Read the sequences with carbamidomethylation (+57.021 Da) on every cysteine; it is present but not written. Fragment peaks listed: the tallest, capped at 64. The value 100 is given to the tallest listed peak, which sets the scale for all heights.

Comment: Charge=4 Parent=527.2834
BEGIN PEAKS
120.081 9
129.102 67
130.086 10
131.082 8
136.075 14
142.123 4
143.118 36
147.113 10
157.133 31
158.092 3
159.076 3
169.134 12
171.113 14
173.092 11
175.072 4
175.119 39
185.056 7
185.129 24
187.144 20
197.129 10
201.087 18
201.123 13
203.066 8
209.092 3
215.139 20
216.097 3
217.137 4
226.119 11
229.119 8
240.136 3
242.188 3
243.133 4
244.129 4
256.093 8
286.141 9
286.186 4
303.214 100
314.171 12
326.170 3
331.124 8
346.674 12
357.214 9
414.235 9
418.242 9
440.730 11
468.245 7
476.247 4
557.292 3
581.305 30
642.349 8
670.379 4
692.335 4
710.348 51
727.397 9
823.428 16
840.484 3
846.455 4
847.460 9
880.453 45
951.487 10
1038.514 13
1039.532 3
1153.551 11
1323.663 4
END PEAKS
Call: IAEIKDIGLDSAGIEYDKR - 99%
PTMs: none
Molecular formula: C92H152N24O32
Calculated mass: 2105.1004 Da
Matched intensity: 76%
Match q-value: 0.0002
Source protein: Dihydrolipoyl dehydrogenase (lpdA, Q73M80)
Location: 258-276
Taxon: Treponema denticola
Measured neutral mass: 2105.104 Da
Residues the ladder does not order: I1-A2, I4-D6
Ion assignments: internal SA-CO 131.082 | immonium Y 136.075 | internal IG-CO 143.118 | a_2 157.133 | y_1-NH3 158.092 | internal SA 159.076 | internal IG 171.113 | internal AE-CO 173.092 | internal DS-CO 175.072 | y_1 175.119 | internal DS-H2O 185.056 | b_2 185.129 | internal AE 201.087 | internal DI-CO 201.123 | internal DS 203.066 | internal EI-CO 215.139 | internal SAG 216.097 | internal DI 229.119 | internal IK 242.188 | internal EI 243.133 | internal KD 244.129 | internal DIG 286.141 | y_2-NH3 286.186 | y_2 303.214 | b_3 314.171 | internal DSAG 331.124 | y_5-H2O++ 346.674 | internal IKD 357.214 | internal KDIG 414.235 | y_3 418.242 | y_7++ 440.730 | y_8++ 476.247 | y_4 581.305 | b_13++ 642.349 | b_6 670.379 | y_5-H2O 692.335 | y_5 710.348 | y_6 823.428 | b_8 840.484 | y_7 880.453 | y_8 951.487 | y_9 1038.514 | y_10 1153.551 | y_12 1323.663

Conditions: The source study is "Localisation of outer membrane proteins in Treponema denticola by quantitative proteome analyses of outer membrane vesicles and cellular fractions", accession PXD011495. The analysed material came from Treponema denticola ATCC 35405. Recorded for this sample: strain: ATCC 35405. The digesting enzyme was trypsin. Acquired on Q Exactive.